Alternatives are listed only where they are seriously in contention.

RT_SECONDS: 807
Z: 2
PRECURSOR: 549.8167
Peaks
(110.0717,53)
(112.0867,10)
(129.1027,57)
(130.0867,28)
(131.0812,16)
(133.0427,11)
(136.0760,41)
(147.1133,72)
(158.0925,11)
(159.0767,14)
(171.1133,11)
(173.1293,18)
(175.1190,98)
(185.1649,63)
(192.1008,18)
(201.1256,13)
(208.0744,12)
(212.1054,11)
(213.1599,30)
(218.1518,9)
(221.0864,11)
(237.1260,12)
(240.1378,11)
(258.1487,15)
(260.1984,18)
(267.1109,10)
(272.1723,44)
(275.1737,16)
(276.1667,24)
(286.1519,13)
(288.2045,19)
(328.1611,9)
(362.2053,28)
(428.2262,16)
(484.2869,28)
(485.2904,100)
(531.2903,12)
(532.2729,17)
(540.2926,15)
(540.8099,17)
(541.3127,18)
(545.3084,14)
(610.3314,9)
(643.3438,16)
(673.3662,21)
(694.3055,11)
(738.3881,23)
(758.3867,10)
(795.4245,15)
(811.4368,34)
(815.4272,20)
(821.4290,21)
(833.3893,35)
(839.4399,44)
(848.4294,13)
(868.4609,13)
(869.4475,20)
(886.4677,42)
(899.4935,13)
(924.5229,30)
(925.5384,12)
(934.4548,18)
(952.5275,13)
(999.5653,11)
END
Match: VLATETLSHK (prob. 75%); or something else (prob. 25%)
Precursor neutral mass: 1097.619 Da
Explained peaks: [(147.1133, "y1"), (484.2869, "y4"), (815.4272, "y7"), (886.4677, "y8"), (999.5653, "y9"), (213.1599, "b2"), (952.5275, "b9"), (129.1027, "y1-H2O"), (130.0867, "y1-NH3"), (868.4609, "y8-H2O"), (869.4475, "y8-NH3"), (185.1649, "a2"), (924.5229, "a9"), (540.8099, "precursor-H2O++"), (110.0717, "immonium H"), (541.3127, "precursor-H2O++ isotope")]

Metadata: organism=Bos taurus. The sample: strain: Holstein; material: rumen epithelium. Proteins were cut into peptides with trypsin. Instrument = Q Exactive HF; fragmentation = HCD.